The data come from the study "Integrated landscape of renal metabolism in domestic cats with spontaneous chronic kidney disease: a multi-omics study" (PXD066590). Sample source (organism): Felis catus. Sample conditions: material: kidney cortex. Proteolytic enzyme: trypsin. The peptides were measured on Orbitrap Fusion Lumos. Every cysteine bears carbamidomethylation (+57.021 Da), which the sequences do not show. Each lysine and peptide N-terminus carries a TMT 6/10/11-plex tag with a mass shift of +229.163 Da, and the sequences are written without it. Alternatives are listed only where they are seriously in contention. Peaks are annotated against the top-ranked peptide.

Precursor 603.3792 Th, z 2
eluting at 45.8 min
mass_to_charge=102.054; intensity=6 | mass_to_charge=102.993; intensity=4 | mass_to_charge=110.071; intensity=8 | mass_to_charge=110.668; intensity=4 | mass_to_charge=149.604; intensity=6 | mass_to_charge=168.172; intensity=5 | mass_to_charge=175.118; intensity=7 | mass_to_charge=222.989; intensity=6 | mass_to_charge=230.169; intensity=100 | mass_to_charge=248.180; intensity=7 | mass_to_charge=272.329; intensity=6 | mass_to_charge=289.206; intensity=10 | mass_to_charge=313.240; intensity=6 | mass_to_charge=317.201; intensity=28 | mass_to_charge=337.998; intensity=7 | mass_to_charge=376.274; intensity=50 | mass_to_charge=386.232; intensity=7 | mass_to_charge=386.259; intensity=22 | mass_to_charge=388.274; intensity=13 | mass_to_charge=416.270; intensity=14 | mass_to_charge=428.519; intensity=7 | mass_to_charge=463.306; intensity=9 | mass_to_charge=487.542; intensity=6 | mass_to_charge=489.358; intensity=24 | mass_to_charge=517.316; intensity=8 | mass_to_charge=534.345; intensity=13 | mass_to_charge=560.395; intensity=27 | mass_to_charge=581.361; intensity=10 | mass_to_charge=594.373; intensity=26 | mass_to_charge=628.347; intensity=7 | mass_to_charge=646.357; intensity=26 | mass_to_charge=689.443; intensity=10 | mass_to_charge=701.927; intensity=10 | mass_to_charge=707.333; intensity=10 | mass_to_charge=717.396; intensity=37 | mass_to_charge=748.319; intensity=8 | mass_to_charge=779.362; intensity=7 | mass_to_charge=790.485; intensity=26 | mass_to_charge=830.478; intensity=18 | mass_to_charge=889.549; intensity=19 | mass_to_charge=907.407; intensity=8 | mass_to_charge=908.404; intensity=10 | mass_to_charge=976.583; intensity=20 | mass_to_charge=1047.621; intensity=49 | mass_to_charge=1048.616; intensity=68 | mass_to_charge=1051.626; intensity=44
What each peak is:
| m/z | ion |
|---|---|
| 376.274 | y1 +K |
| 489.358 | y2 +L |
| 560.395 | y3 +A |
| 689.443 | y4 +E |
| 790.485 | y5 +T |
| 889.549 | y6 +V |
| 317.201 | b1 +S |
| 416.270 | b2 +V |
| 517.316 | b3 +T |
| 646.357 | b4 +E |
| 717.396 | b5 +A |
| 830.478 | b6 +L |
| 628.347 | b4-H2O |
| 289.206 | a1 |
| 388.274 | a2 |
| 594.373 | precursor-H2O 2+ |
| 102.054 | E immonium |
| 230.169 | intact tag |
Top hit: SVTEALK [confident, 99%]
Theoretical neutral mass: 1204.7433 Da | Mass error: +0.5 ppm | Share of listed intensity explained: 55% | Cleavages seen: 6 of 6 | Protein's organism: Felis catus | Observed mass: 1204.744 Da | Residues the ladder does not order: none